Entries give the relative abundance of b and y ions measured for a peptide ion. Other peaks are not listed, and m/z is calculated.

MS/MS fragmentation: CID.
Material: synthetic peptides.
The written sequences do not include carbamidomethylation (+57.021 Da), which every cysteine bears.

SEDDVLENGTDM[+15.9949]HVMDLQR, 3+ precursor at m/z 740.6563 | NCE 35
(217.082, 2) "b(2)"
(266.148, 1) "y(4)(2+)"
(303.178, 1) "y(2)"
(332.109, 3) "b(3)"
(381.202, 1) "y(6)(2+)"
(416.262, 3) "y(3)"
(447.136, 6) "b(4)"
(449.732, 1) "y(7)(2+)"
(523.250, 5) "y(8)(2+)"
(531.289, 1) "y(4)"
(546.204, 11) "b(5)"
(580.763, 4) "y(9)(2+)"
(631.287, 7) "y(10)(2+)"
(659.288, 19) "b(6)"
(659.798, 19) "y(11)(2+)"
(662.329, 2) "y(5)"
(716.819, 17) "y(12)(2+)"
(730.286, 2) "b(13)(2+)"
(761.397, 1) "y(6)"
(779.820, 1) "b(14)(2+)"
(781.340, 45) "y(13)(2+)"
(788.331, 6) "b(7)"
(837.882, 100) "y(14)(2+)"
(845.340, 1) "b(15)(2+)"
(898.456, 1) "y(7)"
(902.374, 2) "b(8)"
(902.854, 2) "b(16)(2+)"
(959.395, 1) "b(9)"
(959.396, 1) "b(17)(2+)"
(1045.492, 2) "y(8)"
(1060.443, 1) "b(10)"
(1066.965, 1) "y(18)(2+)"
(1160.519, 1) "y(9)"
(1175.470, 1) "b(11)"
(1261.566, 1) "y(10)"
(1318.588, 1) "y(11)"
(1322.505, 1) "b(12)"
(1459.564, 1) "b(13)"

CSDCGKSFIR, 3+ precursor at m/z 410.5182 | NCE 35
(175.119, 11) "y(1)"
(218.139, 2) "y(3)(2+)"
(248.070, 7) "b(2)"
(288.203, 15) "y(2)"
(325.703, 3) "y(5)(2+)"
(354.214, 19) "y(6)(2+)"
(363.097, 22) "b(3)"
(398.142, 17) "b(7)(2+)"
(434.229, 84) "y(7)(2+)"
(435.271, 15) "y(3)"
(471.676, 4) "b(8)(2+)"
(491.742, 100) "y(8)(2+)"
(522.303, 28) "y(4)"
(523.128, 8) "b(4)"
(528.218, 3) "b(9)(2+)"
(535.258, 65) "y(9)(2+)"
(580.149, 5) "b(5)"
(650.398, 1) "y(5)"
(707.420, 2) "y(6)"
(708.244, 1) "b(6)"
(795.276, 1) "b(7)"
(867.451, 1) "y(7)"
(942.344, 1) "b(8)"

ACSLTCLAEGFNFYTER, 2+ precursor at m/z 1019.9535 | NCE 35
(304.162, 2) "y(2)"
(319.107, 1) "b(3)"
(405.209, 17) "y(3)"
(432.191, 2) "b(4)"
(517.241, 1) "y(8)(2+)"
(533.239, 2) "b(5)"
(568.273, 25) "y(4)"
(693.269, 4) "b(6)"
(715.341, 29) "y(5)"
(753.838, 2) "y(12)(2+)"
(804.362, 3) "y(13)(2+)"
(806.354, 13) "b(7)"
(829.384, 69) "y(6)"
(877.391, 15) "b(8)"
(904.420, 4) "y(15)(2+)"
(976.452, 27) "y(7)"
(984.435, 3) "y(16)(2+)"
(1006.433, 27) "b(9)"
(1033.474, 100) "y(8)"
(1063.455, 9) "b(10)"
(1162.516, 78) "y(9)"
(1210.523, 24) "b(11)"
(1233.553, 62) "y(10)"
(1324.566, 7) "b(12)"
(1346.638, 19) "y(11)"
(1471.634, 14) "b(13)"
(1506.668, 20) "y(12)"
(1607.716, 17) "y(13)"
(1634.698, 13) "b(14)"
(1720.800, 1) "y(14)"
(1735.745, 3) "b(15)"
(1807.832, 3) "y(15)"
(1864.788, 6) "b(16)"

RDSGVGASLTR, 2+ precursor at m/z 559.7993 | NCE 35
(175.119, 27) "y(1)"
(258.132, 3) "b(5)(2+)"
(272.135, 45) "b(2)"
(274.164, 1) "y(5)(2+)"
(276.167, 7) "y(2)"
(322.162, 1) "b(7)(2+)"
(352.208, 1) "y(7)(2+)"
(359.167, 8) "b(3)"
(365.678, 1) "b(8)(2+)"
(389.251, 6) "y(3)"
(416.189, 7) "b(4)"
(422.220, 3) "b(9)(2+)"
(424.235, 3) "y(9)(2+)"
(472.743, 18) "b(10)(2+)"
(476.283, 11) "y(4)"
(481.749, 9) "y(10)(2+)"
(515.257, 18) "b(5)"
(547.320, 11) "y(5)"
(572.279, 7) "b(6)"
(604.341, 28) "y(6)"
(643.316, 27) "b(7)"
(703.410, 10) "y(7)"
(730.348, 33) "b(8)"
(760.431, 20) "y(8)"
(843.432, 51) "b(9)"
(847.463, 100) "y(9)"
(944.480, 59) "b(10)"
(962.490, 42) "y(10)"

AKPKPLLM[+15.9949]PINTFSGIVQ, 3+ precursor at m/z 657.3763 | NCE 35
(200.139, 4) "b(2)"
(213.147, 1) "b(4)(2+)"
(246.145, 67) "y(2)"
(297.192, 1) "b(3)"
(318.216, 1) "b(6)(2+)"
(359.229, 2) "y(3)"
(374.758, 3) "b(7)(2+)"
(416.250, 10) "y(4)"
(425.287, 6) "b(4)"
(448.275, 28) "b(8)(2+)"
(503.282, 13) "y(5)"
(522.340, 3) "b(5)"
(553.344, 18) "b(10)(2+)"
(610.365, 11) "b(11)(2+)"
(635.424, 25) "b(6)"
(748.508, 3) "b(7)"
(751.398, 3) "y(7)"
(806.450, 100) "b(15)(2+)"
(865.441, 23) "y(8)"
(895.543, 7) "b(8)"
(978.525, 1) "y(9)"
(992.596, 1) "b(9)"
(1075.578, 17) "y(10)"
(1105.680, 1) "b(10)"
(1219.723, 1) "b(11)"
(1222.614, 1) "y(11)"
(1545.834, 1) "y(14)"

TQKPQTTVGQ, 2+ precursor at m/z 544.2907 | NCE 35
(204.098, 31) "y(2)"
(230.114, 42) "b(2)"
(303.166, 10) "y(3)"
(358.208, 20) "b(3)"
(393.211, 1) "b(7)(2+)"
(404.214, 12) "y(4)"
(429.738, 1) "y(8)(2+)"
(442.745, 3) "b(8)(2+)"
(455.261, 1) "b(4)"
(471.256, 3) "b(9)(2+)"
(493.767, 4) "y(9)(2+)"
(505.262, 15) "y(5)"
(583.320, 15) "b(5)"
(633.320, 1) "y(6)"
(684.367, 17) "b(6)"
(730.373, 100) "y(7)"
(785.415, 20) "b(7)"
(858.468, 72) "y(8)"
(884.484, 92) "b(8)"
(941.505, 36) "b(9)"
(986.527, 1) "y(9)"

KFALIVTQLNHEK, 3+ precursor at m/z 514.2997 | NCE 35
(147.113, 1) "y(1)"
(174.108, 1) "b(3)(2+)"
(207.111, 1) "y(3)(2+)"
(264.132, 1) "y(4)(2+)"
(276.155, 4) "y(2)"
(276.171, 4) "b(2)"
(287.192, 1) "b(5)(2+)"
(320.674, 2) "y(5)(2+)"
(336.726, 1) "b(6)(2+)"
(347.208, 1) "b(3)"
(384.704, 2) "y(6)(2+)"
(387.250, 1) "b(7)(2+)"
(413.214, 3) "y(3)"
(435.227, 16) "y(7)(2+)"
(451.279, 1) "b(8)(2+)"
(460.292, 3) "b(4)"
(484.762, 7) "y(8)(2+)"
(507.821, 3) "b(9)(2+)"
(527.257, 10) "y(4)"
(541.304, 5) "y(9)(2+)"
(573.376, 14) "b(5)"
(597.846, 7) "y(10)(2+)"
(633.364, 20) "y(11)(2+)"
(633.372, 20) "b(11)(2+)"
(640.341, 14) "y(5)"
(672.444, 10) "b(6)"
(697.893, 13) "b(12)(2+)"
(706.898, 100) "y(12)(2+)"
(768.400, 7) "y(6)"
(773.492, 2) "b(7)"
(869.448, 12) "y(7)"
(901.551, 2) "b(8)"
(968.516, 4) "y(8)"
(1014.635, 1) "b(9)"
(1081.600, 1) "y(9)"
(1128.678, 1) "b(10)"
(1194.684, 1) "y(10)"
(1265.721, 1) "y(11)"
(1265.736, 1) "b(11)"

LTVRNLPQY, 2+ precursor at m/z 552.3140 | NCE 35
(182.081, 6) "y(1)"
(215.139, 2) "b(2)"
(310.140, 3) "y(2)"
(314.207, 1) "b(3)"
(349.221, 1) "b(6)(2+)"
(395.714, 1) "y(6)(2+)"
(397.748, 5) "b(7)(2+)"
(407.193, 77) "y(3)"
(445.248, 2) "y(7)(2+)"
(461.777, 85) "b(8)(2+)"
(470.309, 7) "b(4)"
(495.772, 1) "y(8)(2+)"
(520.277, 3) "y(4)"
(584.352, 3) "b(5)"
(634.320, 1) "y(5)"
(697.436, 100) "b(6)"
(790.421, 2) "y(6)"
(794.488, 5) "b(7)"
(889.489, 6) "y(7)"
(922.547, 12) "b(8)"
(990.537, 1) "y(8)"

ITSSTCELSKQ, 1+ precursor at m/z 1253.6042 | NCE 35
(362.203, 2) "y(3)"
(389.203, 1) "b(4)"
(475.287, 11) "y(4)"
(490.251, 8) "b(5)"
(604.330, 13) "y(5)"
(650.281, 6) "b(6)"
(764.361, 22) "y(6)"
(779.324, 40) "b(7)"
(865.408, 18) "y(7)"
(892.408, 55) "b(8)"
(952.440, 25) "y(8)"
(979.440, 41) "b(9)"
(1039.472, 56) "y(9)"
(1107.535, 100) "b(10)"
(1140.520, 14) "y(10)"

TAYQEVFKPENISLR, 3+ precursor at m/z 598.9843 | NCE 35
(173.092, 7) "b(2)"
(175.119, 1) "y(1)"
(188.121, 1) "y(3)(2+)"
(288.203, 1) "y(2)"
(301.685, 1) "y(5)(2+)"
(336.155, 13) "b(3)"
(366.206, 1) "y(6)(2+)"
(375.235, 13) "y(3)"
(464.214, 10) "b(4)"
(484.248, 4) "b(8)(2+)"
(488.319, 5) "y(4)"
(532.774, 1) "b(9)(2+)"
(593.257, 1) "b(5)"
(597.295, 1) "b(10)(2+)"
(602.362, 20) "y(5)"
(666.370, 98) "y(11)(2+)"
(692.325, 16) "b(6)"
(710.859, 3) "b(12)(2+)"
(730.399, 92) "y(12)(2+)"
(731.405, 100) "y(6)"
(754.375, 1) "b(13)(2+)"
(810.917, 1) "b(14)(2+)"
(828.457, 62) "y(7)"
(839.393, 25) "b(7)"
(847.449, 29) "y(14)(2+)"
(956.552, 3) "y(8)"
(967.488, 7) "b(8)"
(1064.541, 1) "b(9)"
(1103.621, 1) "y(9)"
(1193.584, 1) "b(10)"
(1202.689, 1) "y(10)"
(1307.627, 1) "b(11)"
(1331.732, 1) "y(11)"
(1507.743, 1) "b(13)"

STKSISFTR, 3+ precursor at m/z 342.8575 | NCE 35
(138.587, 2) "y(2)(2+)"
(159.095, 3) "b(3)(2+)"
(175.119, 61) "y(1)"
(189.087, 11) "b(2)"
(212.121, 21) "y(3)(2+)"
(255.637, 61) "y(4)(2+)"
(259.153, 17) "b(5)(2+)"
(276.167, 39) "y(2)"
(302.669, 50) "b(6)(2+)"
(317.182, 5) "b(3)"
(376.203, 8) "b(7)(2+)"
(404.214, 10) "b(4)"
(419.743, 53) "y(7)(2+)"
(423.235, 100) "y(3)"
(470.267, 17) "y(8)(2+)"
(510.267, 42) "y(4)"
(517.298, 30) "b(5)"
(604.330, 14) "b(6)"

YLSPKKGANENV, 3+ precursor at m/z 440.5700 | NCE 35
(232.129, 27) "y(2)"
(277.155, 12) "b(2)"
(295.171, 4) "b(5)(2+)"
(359.218, 4) "b(6)(2+)"
(361.172, 4) "y(3)"
(366.188, 4) "y(7)(2+)"
(387.729, 100) "b(7)(2+)"
(423.248, 59) "b(8)(2+)"
(430.235, 10) "y(8)(2+)"
(461.239, 1) "b(4)"
(475.215, 2) "y(4)"
(478.762, 2) "y(9)(2+)"
(480.269, 1) "b(9)(2+)"
(522.278, 52) "y(10)(2+)"
(544.790, 3) "b(10)(2+)"
(546.252, 3) "y(5)"
(578.820, 9) "y(11)(2+)"
(589.334, 1) "b(5)"
(603.273, 54) "y(6)"
(717.429, 1) "b(6)"
(731.368, 1) "y(7)"
(774.451, 38) "b(7)"

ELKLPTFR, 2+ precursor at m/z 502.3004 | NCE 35
(175.119, 2) "y(1)"
(243.134, 2) "b(2)"
(260.648, 1) "y(4)(2+)"
(317.190, 1) "y(5)(2+)"
(322.187, 1) "y(2)"
(371.229, 5) "b(3)"
(381.237, 24) "y(6)(2+)"
(415.245, 1) "b(7)(2+)"
(423.235, 1) "y(3)"
(437.779, 51) "y(7)(2+)"
(484.313, 21) "b(4)"
(520.288, 100) "y(4)"
(581.366, 1) "b(5)"
(633.372, 34) "y(5)"
(682.413, 1) "b(6)"
(761.467, 9) "y(6)"
(829.482, 1) "b(7)"
(874.551, 1) "y(7)"